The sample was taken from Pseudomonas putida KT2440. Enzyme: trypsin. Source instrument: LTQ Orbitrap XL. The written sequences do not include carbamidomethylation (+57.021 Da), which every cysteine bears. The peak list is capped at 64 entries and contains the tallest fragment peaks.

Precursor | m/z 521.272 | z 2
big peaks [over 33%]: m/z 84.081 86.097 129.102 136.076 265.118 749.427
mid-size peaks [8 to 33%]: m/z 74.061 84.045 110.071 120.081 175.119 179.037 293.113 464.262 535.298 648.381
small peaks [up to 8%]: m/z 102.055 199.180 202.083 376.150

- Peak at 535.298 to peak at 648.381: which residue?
  The spacing of 113.083 matches leucine or isoleucine (L/I), whose residue mass is 113.084.

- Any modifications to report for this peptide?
  No.

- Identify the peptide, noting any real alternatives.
  YETLAAFAR (99%)

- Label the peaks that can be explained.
  74.061 = imm T, 84.045 = imm E-H2O, 86.097 = imm L/I, 102.055 = imm E, 120.081 = imm F, 136.076 = imm Y, 175.119 = y1, 265.118 = a2, 293.113 = b2, 376.150 = b3-H2O, 464.262 = y4, 535.298 = y5, 648.381 = y6, 749.427 = y7

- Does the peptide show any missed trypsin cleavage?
  Missed cleavages: none.

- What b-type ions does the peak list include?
  b2.